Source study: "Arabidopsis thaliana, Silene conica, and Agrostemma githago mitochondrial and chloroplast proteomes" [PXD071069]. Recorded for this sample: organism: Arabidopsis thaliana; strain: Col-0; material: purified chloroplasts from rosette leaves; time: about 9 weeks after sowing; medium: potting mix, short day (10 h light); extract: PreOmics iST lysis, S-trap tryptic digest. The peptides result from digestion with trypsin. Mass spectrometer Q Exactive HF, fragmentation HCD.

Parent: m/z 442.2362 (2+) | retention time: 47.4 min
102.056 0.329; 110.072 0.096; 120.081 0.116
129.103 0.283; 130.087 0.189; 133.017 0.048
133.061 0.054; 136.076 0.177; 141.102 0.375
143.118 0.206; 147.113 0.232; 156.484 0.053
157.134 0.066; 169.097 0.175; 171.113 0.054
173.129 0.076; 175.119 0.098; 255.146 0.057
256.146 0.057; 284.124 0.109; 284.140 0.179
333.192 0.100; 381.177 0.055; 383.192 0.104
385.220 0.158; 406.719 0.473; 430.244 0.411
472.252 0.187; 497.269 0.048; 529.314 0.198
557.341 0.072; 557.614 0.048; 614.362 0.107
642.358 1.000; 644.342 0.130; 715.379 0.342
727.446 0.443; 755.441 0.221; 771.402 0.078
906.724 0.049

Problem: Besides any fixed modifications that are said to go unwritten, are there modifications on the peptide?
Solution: No, there is none to report.

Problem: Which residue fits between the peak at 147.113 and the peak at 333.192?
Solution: gap=186.079; residue=tryptophan (W); residue mass=186.079

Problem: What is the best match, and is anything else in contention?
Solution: APADVPWK [very high, 99%]

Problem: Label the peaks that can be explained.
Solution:
129.103  y1-H2O
130.087  y1-NH3
141.102  a2
147.113  y1
169.097  b2
284.124  int(PAD)
333.192  y2
383.192  int(PADV)
406.719  y7++
430.244  y3
529.314  y4
644.342  y5
715.379  y6

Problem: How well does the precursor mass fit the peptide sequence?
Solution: The theoretical m/z is 442.2373, which gives an error of -2.4 ppm.

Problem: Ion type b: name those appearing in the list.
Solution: b2.

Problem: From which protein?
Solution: phosphoribosylaminoimidazole carboxylase (At2g37690, O80937, Arabidopsis thaliana), residues 308 to 315; it is shared, with other genes numbering 4.